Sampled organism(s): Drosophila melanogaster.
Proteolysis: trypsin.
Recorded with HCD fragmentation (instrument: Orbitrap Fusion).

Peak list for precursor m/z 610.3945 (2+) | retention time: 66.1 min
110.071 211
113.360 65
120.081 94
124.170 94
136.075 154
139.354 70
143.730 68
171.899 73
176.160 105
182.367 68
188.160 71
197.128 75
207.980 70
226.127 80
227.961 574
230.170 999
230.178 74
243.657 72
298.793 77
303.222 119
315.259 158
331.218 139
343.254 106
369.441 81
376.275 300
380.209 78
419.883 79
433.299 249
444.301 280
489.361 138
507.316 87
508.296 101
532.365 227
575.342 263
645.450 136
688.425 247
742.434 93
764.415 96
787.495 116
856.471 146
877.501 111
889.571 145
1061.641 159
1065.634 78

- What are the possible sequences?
  (+229.16)-TLMLVGK(+229.16)
Match confidence: almost certain

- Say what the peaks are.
  230.170 (tag ion), 303.222 (a1), 331.218 (b1), 376.275 (y1), 433.299 (y2), 444.301 (b2), 532.365 (y3), 575.342 (b3), 645.450 (y4), 688.425 (b4), 787.495 (b5), 889.571 (y6)

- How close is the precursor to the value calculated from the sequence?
  The calculated m/z equals 610.3961; accordingly, the error equals -2.6 ppm.

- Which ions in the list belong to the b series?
  b1, b2, b3, b4 and b5.